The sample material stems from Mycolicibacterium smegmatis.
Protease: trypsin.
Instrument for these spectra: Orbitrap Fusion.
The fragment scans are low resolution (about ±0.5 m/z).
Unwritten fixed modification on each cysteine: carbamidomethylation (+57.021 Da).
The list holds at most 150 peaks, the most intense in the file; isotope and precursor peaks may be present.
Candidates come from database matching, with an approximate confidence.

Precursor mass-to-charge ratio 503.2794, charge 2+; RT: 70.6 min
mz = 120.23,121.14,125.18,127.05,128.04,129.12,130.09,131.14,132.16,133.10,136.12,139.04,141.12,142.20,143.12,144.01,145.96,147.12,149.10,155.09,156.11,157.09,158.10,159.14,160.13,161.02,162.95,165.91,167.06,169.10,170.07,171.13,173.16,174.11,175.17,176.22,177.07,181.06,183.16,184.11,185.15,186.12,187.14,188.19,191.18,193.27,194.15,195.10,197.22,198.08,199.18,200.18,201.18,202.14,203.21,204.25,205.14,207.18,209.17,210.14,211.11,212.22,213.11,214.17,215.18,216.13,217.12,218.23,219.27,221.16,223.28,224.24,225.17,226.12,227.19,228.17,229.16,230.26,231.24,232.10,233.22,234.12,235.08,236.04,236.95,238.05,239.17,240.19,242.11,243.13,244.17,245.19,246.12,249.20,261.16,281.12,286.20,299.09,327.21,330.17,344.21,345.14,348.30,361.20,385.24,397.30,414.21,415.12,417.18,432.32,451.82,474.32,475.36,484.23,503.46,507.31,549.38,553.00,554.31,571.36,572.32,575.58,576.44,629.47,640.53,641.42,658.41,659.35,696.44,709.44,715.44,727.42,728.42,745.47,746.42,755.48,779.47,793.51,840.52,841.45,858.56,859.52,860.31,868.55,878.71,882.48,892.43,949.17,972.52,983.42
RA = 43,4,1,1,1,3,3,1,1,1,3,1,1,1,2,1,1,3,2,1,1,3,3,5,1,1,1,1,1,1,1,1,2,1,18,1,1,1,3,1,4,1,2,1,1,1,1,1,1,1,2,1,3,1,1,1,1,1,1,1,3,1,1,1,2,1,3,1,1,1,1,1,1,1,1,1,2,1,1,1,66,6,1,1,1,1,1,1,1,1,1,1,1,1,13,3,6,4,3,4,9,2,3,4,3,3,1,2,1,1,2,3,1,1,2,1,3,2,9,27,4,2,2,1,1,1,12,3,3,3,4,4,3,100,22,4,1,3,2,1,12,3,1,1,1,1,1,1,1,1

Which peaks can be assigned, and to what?
y1 = 175.17 | y2 = 361.20 | y3 = 474.32 | y4 = 571.36 | y4^2 = 286.20 | y5 = 658.41 | y6 = 745.47 | y7 = 858.56 | b2 = 261.16 | b3 = 348.30 | y1-H2O = 157.09 | y2-NH3 = 344.21 | y4-NH3 = 554.31 | y6-H2O = 727.42 | y7-H2O = 840.52 | b3-H2O = 330.17 | a2 = 233.22 | W immonium = 159.14 | y3+i = 475.36 | y4+i = 572.32 | y5+i = 659.35 | y6+i = 746.42 | y7-H2O+i = 841.45 | y7+i = 859.52

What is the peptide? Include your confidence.
FLSSPLWR (0.99)

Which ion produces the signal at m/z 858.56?
At m/z 858.56 the ion is y7, which denotes the last 7 residues (LSSPLWR), charge 1+.

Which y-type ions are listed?
y1, y2, y3, y4, y5, y6 and y7.